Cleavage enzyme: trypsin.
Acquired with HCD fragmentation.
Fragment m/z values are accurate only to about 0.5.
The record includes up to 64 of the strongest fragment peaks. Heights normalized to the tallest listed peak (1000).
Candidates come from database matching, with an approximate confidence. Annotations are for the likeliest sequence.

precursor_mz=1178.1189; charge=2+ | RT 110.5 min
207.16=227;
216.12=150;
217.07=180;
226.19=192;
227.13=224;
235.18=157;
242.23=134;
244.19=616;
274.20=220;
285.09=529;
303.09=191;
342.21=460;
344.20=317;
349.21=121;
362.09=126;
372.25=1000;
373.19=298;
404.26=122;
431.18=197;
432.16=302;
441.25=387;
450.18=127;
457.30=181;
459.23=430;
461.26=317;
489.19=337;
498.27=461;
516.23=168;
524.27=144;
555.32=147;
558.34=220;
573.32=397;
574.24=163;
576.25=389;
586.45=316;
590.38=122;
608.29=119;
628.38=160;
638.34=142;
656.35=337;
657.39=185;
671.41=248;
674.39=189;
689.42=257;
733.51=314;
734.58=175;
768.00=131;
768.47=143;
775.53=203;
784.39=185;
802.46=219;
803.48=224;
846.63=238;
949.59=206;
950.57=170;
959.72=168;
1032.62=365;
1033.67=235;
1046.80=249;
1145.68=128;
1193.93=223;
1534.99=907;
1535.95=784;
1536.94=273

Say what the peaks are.
244.19 y2 +PK | 586.45 y5 +TIK | 733.51 y6 +F | 846.63 y7 +L | 959.72 y8 +I | 1046.80 y9 +S | 1534.99 y13 | 768.00 y13++ | 459.23 b4 | 516.23 b5 +G | 573.32 b6 +G | 674.39 b7 +T | 226.19 y2-H2O | 227.13 y2-NH3 | 207.16 b2-H2O | 441.25 b4-H2O | 498.27 b5-H2O | 555.32 b6-H2O | 656.35 b7-H2O | 803.48 b8-H2O | 344.20 a3 | 431.18 a4 | 372.25 b3 or y3 | 574.24 b6 isotope | 734.58 y6 isotope | 1535.95 y13 isotope

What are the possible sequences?
(pyro)-QLFSGGTFPEDFSILFTIKPK
P(correct): 0.99
Other contenders: none

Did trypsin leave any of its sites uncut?
No, none.

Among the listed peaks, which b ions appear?
b4, b5, b6 and b7.